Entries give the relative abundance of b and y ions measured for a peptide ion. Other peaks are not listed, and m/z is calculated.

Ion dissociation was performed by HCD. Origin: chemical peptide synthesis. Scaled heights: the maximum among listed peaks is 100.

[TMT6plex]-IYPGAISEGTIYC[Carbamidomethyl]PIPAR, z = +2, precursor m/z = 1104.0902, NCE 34
175.119 <8> [y1] / 343.209 <15> [y3] / 343.254 <89> [b1]
506.318 <100> [b2] / 553.346 <11> [y5] / 603.370 <3> [b3]
660.392 <5> [b4] / 713.376 <6> [y6] / 731.429 <14> [b5]
844.513 <11> [b6] / 851.435 <7> [y16++] / 876.440 <9> [y7]
931.545 <4> [b7] / 932.967 <9> [y17++] / 989.524 <5> [y8]
1060.588 <5> [b8] / 1090.571 <3> [y9] / 1147.593 <17> [y10]
1218.657 <3> [b10] / 1276.635 <5> [y11] / 1331.741 <3> [b11]
1363.667 <18> [y12] / 1476.752 <9> [y13] / 1494.804 <3> [b12]
1547.789 <4> [y14] / 1604.810 <8> [y15] / 1654.835 <2> [b13]
1701.863 <45> [y16] / 1864.972 <11> [b15]

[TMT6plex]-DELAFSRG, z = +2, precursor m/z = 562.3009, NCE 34
232.140 <8> [y2] / 319.172 <11> [y3] / 345.197 <67> [b1]
466.241 <9> [y4] / 474.240 <48> [b2] / 524.785 <54> [b7++]
537.278 <17> [y5] / 587.324 <52> [b3] / 650.362 <33> [y6]
658.361 <100> [b4] / 779.405 <49> [y7] / 805.429 <36> [b5]
892.461 <12> [b6]

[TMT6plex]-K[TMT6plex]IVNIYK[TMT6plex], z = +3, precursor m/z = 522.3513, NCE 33
294.218 <36> [b1++] / 326.715 <1> [y3++] / 350.760 <75> [b2++]
376.276 <45> [y1] / 400.294 <100> [b3++] / 457.315 <100> [b4++]
513.857 <61> [b5++] / 539.339 <80> [y2] / 587.428 <6> [b1]
595.389 <22> [b6++] / 652.423 <20> [y3] / 700.512 <3> [b2]
766.466 <49> [y4] / 799.581 <4> [b3] / 865.534 <17> [y5]
913.624 <5> [b4] / 978.619 <6> [y6] / 1026.708 <3> [b5]

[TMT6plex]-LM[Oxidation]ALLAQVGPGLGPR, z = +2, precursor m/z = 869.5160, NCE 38
175.119 <11> [y1] / 272.172 <10> [y2] / 329.193 <16> [y3]
343.254 <100> [b1] / 442.277 <5> [y4] / 490.290 <20> [b2]
499.299 <2> [y5] / 561.327 <20> [b3] / 596.352 <19> [y6]
653.373 <42> [y7] / 674.411 <25> [b4] / 752.441 <26> [y8]
787.495 <18> [b5] / 858.532 <13> [b6] / 880.500 <28> [y9]
951.537 <58> [y10] / 986.591 <13> [b7] / 1064.621 <47> [y11]
1085.659 <7> [b8] / 1142.681 <6> [b9] / 1177.705 <26> [y12]
1248.742 <33> [y13] / 1395.778 <4> [y14]

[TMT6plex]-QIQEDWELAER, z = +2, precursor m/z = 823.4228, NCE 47
175.119 <88> [y1] / 304.162 <9> [y2] / 358.229 <100> [b1]
375.199 <10> [y3] / 471.313 <24> [b2] / 488.283 <18> [y4]
599.371 <13> [b3] / 617.325 <3> [y5] / 728.414 <6> [b4]
803.405 <15> [y6] / 843.441 <26> [b5] / 918.432 <2> [y7]
1029.520 <2> [b6] / 1158.563 <1> [b7]

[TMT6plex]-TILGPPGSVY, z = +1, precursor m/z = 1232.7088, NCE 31
331.218 <28> [b1] / 444.302 <62> [b2] / 522.256 <11> [y5]
557.386 <81> [b3] / 614.407 <87> [b4] / 619.309 <100> [y6]
676.330 <14> [y7] / 711.460 <11> [b5] / 789.414 <4> [y8]
808.513 <1> [b6] / 865.534 <8> [b7] / 902.498 <1> [y9]
952.567 <22> [b8] / 1051.635 <14> [b9]

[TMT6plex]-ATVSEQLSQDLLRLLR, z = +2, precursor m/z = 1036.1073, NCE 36
175.119 <41> [y1] / 288.203 <6> [y2] / 301.207 <29> [b1]
401.287 <12> [y3] / 402.255 <29> [b2] / 501.323 <24> [b3]
588.355 <12> [b4] / 677.912 <6> [y11++] / 717.398 <24> [b5]
783.556 <59> [y6] / 835.967 <12> [b13++] / 845.457 <29> [b6]
886.007 <6> [y15++] / 892.509 <6> [b14++] / 949.051 <24> [b15++]
958.541 <100> [b7] / 1045.573 <6> [b8] / 1173.631 <6> [b9]
1288.658 <53> [b10] / 1897.096 <12> [b15]

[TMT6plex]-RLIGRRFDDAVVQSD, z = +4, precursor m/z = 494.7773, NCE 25
134.045 <15> [y1] / 221.077 <36> [y2] / 349.135 <2> [y3]
415.258 <5> [b8+++] / 453.600 <8> [b9+++] / 477.279 <5> [b10+++]
510.302 <38> [b11+++] / 543.325 <71> [b12+++] / 586.011 <100> [b13+++]
615.021 <11> [b14+++] / 622.383 <2> [b8++] / 764.949 <3> [b11++]
814.483 <3> [b12++]

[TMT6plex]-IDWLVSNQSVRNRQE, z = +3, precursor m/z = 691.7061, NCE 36
148.060 <6> [y1] / 276.119 <3> [y2] / 343.254 <21> [b1]
401.220 <4> [y6++] / 432.220 <8> [y3] / 444.736 <3> [y7++]
458.281 <85> [b2] / 508.765 <3> [y8++] / 546.263 <15> [y4]
565.787 <3> [y9++] / 609.303 <7> [y10++] / 644.361 <78> [b3]
658.837 <8> [y11++] / 715.379 <13> [y12++] / 757.445 <100> [b4]
764.428 <8> [b11++] / 801.433 <5> [y6] / 808.419 <88> [y13++]
821.449 <6> [b12++] / 856.513 <32> [b5] / 865.932 <33> [y14++]
899.500 <3> [b13++] / 943.545 <11> [b6] / 1057.588 <5> [b7]

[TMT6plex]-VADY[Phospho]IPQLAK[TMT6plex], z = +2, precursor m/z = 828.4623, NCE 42
329.239 <53> [b1] / 376.276 <48> [y1] / 400.276 <24> [b2]
447.313 <36> [y2] / 515.303 <100> [b3] / 560.397 <25> [y3]
688.456 <6> [y4] / 758.332 <45> [b4] / 785.508 <64> [y5]
871.416 <20> [b5] / 898.592 <4> [y6] / 1096.528 <3> [b7]
1141.622 <2> [y7] / 1209.612 <1> [b8] / 1327.686 <1> [y9]

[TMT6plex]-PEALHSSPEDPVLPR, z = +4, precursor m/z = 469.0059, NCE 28
136.589 <2> [y2++] / 175.119 <18> [y1] / 193.132 <2> [y3++]
272.172 <53> [y2] / 291.192 <45> [y5++] / 348.706 <2> [y6++]
385.256 <100> [y3] / 456.266 <2> [b2] / 461.753 <4> [y8++]
476.258 <8> [b7++] / 484.324 <29> [y4] / 581.377 <61> [y5]
646.820 <57> [b10++] / 695.346 <18> [b11++] / 744.880 <12> [b12++]

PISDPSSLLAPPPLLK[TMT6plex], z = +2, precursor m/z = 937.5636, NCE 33
211.144 <8> [b2] / 298.176 <7> [b3] / 376.276 <25> [y1]
413.203 <33> [b4] / 489.360 <10> [y2] / 510.256 <2> [b5]
597.288 <3> [b6] / 602.444 <2> [y3] / 684.320 <7> [b7]
699.497 <19> [y4] / 796.549 <28> [y5] / 797.404 <6> [b8]
893.602 <100> [y6] / 964.639 <12> [y7] / 981.525 <3> [b10]
1077.723 <3> [y8]

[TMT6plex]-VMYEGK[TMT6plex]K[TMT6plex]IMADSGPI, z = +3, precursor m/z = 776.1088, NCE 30
229.155 <100> [y2] / 286.176 <19> [y3] / 329.239 <33> [b1]
373.208 <5> [y4] / 460.279 <14> [b2] / 583.836 <5> [b6++]
623.342 <5> [b3] / 752.385 <19> [b4] / 762.465 <19> [b7++]
787.971 <33> [y11++] / 819.007 <14> [b8++] / 920.046 <5> [b10++]
934.024 <5> [y13++] / 977.559 <24> [b11++] / 999.544 <24> [y14++]
1021.075 <10> [b12++] / 1049.586 <52> [b13++]